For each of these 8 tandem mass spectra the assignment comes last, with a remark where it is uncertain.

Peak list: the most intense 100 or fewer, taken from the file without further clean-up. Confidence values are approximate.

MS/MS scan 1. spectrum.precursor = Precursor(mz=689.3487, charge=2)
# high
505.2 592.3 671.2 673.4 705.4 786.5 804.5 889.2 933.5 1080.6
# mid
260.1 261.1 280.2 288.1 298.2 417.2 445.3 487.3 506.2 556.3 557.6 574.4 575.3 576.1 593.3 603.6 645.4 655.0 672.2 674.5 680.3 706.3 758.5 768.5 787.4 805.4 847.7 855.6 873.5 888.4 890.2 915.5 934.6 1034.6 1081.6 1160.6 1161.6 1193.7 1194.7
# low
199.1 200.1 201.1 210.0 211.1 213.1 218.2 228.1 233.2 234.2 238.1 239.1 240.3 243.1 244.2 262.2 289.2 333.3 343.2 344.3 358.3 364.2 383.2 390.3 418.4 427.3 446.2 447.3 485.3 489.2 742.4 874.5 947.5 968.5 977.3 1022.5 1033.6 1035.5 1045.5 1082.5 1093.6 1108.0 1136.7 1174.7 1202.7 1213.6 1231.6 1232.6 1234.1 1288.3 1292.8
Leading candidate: SPIFEVLSD[Carbamidomethyl]DAK
Confidence: tentative, 60%
Lower-ranked matches: SPIFEVLSDD[Carbamidomethyl]AK - speculative, 15%
Fragment ions, taking the likeliest candidate:
y2 218.2
y3 333.3
y4 505.2
y5 592.3
y6 705.4
y7 804.5
y8 933.5
y9 1080.6
y10 1193.7
b3 298.2
b4 445.3
b5 574.4
b6 673.4
b7 786.5
b8 873.5
b10 1160.6
b11 1231.6
y4-H2O 487.3
y8-H2O 915.5
b3-H2O 280.2
b4-H2O 427.3
b5-H2O 556.3
b7-H2O 768.5
b8-H2O 855.6
a4 417.2
a6 645.4
a7 758.5
parent-H2O++ 680.3
b4 13C 446.2
y4 13C 506.2
y5 13C 593.3
b6 13C 674.5
y6 13C 706.3
y7 13C 805.4
b8 13C 874.5
y8 13C 934.6
y9 13C 1081.6
y10 13C 1194.7
b11 13C 1232.6

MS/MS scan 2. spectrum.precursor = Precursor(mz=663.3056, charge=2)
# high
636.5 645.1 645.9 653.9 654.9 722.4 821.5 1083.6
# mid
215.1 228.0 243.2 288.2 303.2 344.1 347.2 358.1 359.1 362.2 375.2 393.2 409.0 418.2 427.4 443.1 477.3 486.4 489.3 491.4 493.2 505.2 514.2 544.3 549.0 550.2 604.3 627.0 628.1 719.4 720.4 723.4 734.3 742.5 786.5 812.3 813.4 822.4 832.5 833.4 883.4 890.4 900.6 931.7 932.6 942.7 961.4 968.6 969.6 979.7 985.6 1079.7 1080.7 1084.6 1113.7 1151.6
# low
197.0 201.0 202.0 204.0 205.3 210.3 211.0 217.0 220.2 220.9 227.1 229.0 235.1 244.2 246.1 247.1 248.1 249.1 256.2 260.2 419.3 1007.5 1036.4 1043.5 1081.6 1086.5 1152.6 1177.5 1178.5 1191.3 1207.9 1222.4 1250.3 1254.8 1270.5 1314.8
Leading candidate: IEDFVD[Carbamidomethyl]DM[Oxidation]LR
Confidence: tentative, 45%
Lower-ranked matches: IEDFVDD[Carbamidomethyl]M[Oxidation]LR - speculative, 30%
Fragment ions, taking the likeliest candidate:
y2 288.2
y4 550.2
y5 722.4
y6 821.5
y7 968.6
y8 1083.6
b2 243.2
b3 358.1
b4 505.2
b5 604.3
b9 1151.6
y3-NH3 418.2
a2 215.1
a4 477.3
parent-H2O++ 653.9
y5 13C 723.4
y6 13C 822.4
y7 13C 969.6
y8 13C 1084.6
b9 13C 1152.6

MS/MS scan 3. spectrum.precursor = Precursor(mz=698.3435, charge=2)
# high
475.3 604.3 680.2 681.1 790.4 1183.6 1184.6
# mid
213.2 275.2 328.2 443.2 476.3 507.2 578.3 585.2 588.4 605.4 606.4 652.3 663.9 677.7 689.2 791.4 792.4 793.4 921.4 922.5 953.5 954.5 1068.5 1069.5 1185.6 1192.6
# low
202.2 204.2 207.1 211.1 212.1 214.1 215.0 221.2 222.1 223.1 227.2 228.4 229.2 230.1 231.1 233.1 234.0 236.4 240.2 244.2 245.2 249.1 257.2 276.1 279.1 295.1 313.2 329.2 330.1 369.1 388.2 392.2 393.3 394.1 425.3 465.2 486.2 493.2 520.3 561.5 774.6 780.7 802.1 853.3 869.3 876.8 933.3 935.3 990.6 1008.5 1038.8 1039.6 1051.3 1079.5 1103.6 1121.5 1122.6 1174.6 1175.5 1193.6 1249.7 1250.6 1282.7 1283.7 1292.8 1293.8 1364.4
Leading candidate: unidentified

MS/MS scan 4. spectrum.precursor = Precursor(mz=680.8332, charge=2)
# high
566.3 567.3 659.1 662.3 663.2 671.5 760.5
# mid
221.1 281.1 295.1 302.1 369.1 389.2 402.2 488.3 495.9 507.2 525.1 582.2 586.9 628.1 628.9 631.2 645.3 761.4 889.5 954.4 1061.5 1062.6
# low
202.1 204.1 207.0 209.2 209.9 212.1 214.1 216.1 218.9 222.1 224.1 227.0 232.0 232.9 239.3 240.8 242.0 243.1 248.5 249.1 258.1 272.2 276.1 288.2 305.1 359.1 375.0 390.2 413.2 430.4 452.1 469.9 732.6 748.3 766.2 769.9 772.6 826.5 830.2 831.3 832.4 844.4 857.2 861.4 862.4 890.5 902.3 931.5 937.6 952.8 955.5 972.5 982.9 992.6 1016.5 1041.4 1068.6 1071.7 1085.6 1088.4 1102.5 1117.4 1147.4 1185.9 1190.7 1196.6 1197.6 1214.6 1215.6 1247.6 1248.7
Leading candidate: LGED[Carbamidomethyl]EGNTVLEK
Confidence: fair, 65%
Lower-ranked matches: none
Fragment ions:
y2 276.1
y3 389.2
y4 488.3
y7 760.5
y8 889.5
y9 1061.5
y11 1247.6
b9 972.5
b10 1085.6
b11 1214.6
y2-H2O 258.1
y10-H2O++ 586.9
b9-H2O 954.4
b10-NH3 1068.6
b11-NH3 1197.6
a3 272.2
parent-H2O++ 671.5
y3 13C 390.2
y7 13C 761.4
y8 13C 890.5
y9 13C 1062.6
b11 13C 1215.6
y11 13C 1248.7

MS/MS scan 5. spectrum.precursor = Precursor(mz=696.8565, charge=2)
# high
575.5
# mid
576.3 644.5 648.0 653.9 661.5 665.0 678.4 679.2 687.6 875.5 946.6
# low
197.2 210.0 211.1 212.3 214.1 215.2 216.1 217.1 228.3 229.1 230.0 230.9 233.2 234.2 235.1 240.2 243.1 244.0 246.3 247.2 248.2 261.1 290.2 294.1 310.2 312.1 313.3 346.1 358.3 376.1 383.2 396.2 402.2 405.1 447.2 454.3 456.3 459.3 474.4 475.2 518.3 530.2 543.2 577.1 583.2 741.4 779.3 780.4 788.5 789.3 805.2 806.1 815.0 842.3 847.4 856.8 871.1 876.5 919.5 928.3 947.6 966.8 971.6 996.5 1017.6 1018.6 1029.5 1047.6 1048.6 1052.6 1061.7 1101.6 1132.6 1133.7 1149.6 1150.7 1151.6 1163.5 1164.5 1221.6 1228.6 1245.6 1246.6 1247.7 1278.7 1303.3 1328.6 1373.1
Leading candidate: M[Oxidation]LDAASSQVS[Formyl]IVK
Confidence: fair, 75%
Lower-ranked matches: M[Oxidation]LDAASS[Formyl]QVSIVK - speculative, 10%
Protein match: Transcription regulatory protein SNF12 (SNF12, P53628); Taxon: Saccharomyces cerevisiae
Fragment ions, taking the likeliest candidate:
y4 474.4
y7 788.5
y8 875.5
y9 946.6
y10 1017.6
y11 1132.6
b2 261.1
b3 376.1
b4 447.2
b5 518.3
parent-H2O++ 687.6
y7 13C 789.3
y8 13C 876.5
y9 13C 947.6
y10 13C 1018.6
y11 13C 1133.7

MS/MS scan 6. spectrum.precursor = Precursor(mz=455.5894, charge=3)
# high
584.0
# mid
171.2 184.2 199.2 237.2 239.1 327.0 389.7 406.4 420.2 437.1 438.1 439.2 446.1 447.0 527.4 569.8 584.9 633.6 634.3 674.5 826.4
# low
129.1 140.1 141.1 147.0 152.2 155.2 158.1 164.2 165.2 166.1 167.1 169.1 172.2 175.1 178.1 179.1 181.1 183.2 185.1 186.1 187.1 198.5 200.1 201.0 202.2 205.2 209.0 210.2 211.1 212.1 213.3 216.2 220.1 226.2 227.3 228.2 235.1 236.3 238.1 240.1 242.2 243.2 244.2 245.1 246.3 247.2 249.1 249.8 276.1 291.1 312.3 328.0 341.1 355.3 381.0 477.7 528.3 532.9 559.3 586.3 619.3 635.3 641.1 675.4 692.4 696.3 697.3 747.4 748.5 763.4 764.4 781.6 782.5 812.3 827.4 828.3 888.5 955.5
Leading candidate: VVIVKPHD[Carbamidomethyl]EGSK
Confidence: tentative, 45%
Lower-ranked matches: VVIVKPH[Carbamidomethyl]DEGSK - speculative, 25%
Fragment ions, taking the likeliest candidate:
y3 291.1
y4 420.2
y7 826.4
y8++ 477.7
y9++ 527.4
y10++ 584.0
y10+++ 389.7
y11++ 633.6
b2 199.2
b3 312.3
a2 171.2
y7 13C 827.4

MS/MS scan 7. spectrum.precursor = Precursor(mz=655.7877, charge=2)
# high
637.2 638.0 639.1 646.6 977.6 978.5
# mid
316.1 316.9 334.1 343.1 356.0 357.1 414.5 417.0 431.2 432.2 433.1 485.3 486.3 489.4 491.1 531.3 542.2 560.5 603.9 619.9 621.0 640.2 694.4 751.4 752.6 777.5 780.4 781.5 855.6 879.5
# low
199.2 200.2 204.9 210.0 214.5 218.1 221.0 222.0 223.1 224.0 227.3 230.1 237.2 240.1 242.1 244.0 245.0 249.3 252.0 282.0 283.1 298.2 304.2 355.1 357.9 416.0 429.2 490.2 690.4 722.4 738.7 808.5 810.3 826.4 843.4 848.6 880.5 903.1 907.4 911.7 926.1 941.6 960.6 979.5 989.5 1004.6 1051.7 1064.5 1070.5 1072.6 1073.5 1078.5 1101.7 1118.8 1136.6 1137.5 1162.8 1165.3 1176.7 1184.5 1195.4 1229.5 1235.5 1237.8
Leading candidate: S[Formyl]AM[Oxidation]PEGYVQER
Confidence: tentative, 50%
Lower-ranked matches: [Formyl]-SAM[Oxidation]PEGYVQER - tentative, 40%
Protein match: Green fluorescent protein (GFP, P42212); Taxon: Aequorea victoria
Fragment ions, taking the likeliest candidate:
y2 304.2
y3 432.2
y4 531.3
y5 694.4
y6 751.4
y8 977.6
y8++ 489.4
b3 334.1
b4 431.2
b7 780.4
b8 879.5
b10 1136.6
y8-NH3 960.6
b3-H2O 316.1
b5-H2O 542.2
parent-H2O++ 646.6
y6 13C 752.6
b7 13C 781.5
y8 13C 978.5
b10 13C 1137.5

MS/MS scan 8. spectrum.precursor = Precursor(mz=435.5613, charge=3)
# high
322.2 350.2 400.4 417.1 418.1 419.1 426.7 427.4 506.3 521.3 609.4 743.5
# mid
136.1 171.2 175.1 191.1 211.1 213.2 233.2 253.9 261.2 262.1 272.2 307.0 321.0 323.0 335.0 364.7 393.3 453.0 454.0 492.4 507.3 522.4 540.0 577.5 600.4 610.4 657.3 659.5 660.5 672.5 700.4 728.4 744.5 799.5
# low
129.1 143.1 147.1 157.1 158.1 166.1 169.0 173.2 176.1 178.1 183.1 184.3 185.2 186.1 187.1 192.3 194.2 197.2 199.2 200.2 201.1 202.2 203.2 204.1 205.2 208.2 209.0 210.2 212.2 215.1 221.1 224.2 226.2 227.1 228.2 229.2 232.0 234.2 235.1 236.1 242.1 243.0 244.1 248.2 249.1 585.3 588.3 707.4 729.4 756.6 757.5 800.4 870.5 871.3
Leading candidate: [Formyl]-RNVSGDAAALFR
Confidence: fair, 65%
Lower-ranked matches: RNVS[Formyl]GDAAALFR - speculative, 20%
Protein match: SWI/SNF complex subunit SWI3 (SWI3, P32591); Taxon: Saccharomyces cerevisiae
Fragment ions, taking the likeliest candidate:
y1 175.1
y2 322.2
y4 506.3
y4++ 253.9
y5 577.5
b1 185.2
b6 657.3
b7 728.4
b7++ 364.7
b8 799.5
b8++ 400.4
b9 870.5
b10++ 492.4
b9-H2O++ 426.7
y4 13C 507.3
b7 13C 729.4
b8 13C 800.4

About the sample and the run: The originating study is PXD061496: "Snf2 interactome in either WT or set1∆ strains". The sample was obtained from Saccharomyces cerevisiae. The study asks whether the histone H3K4 methyltransferase complex SET1C/COMPASS interacts with and methylates the SWI/SNF remodeler subunit Snf2 in vivo. GFP-tagged Snf2 was affinity-purified with GFP nanobodies from wild-type and set1 deletion yeast strains (three biological replicates each, plus untagged controls), and co-purifying proteins and modifications were identified by LC-MS/MS. Proteolysis was carried out with trypsin. The data come from Orbitrap Fusion. Fragment tolerance: 0.5 m/z.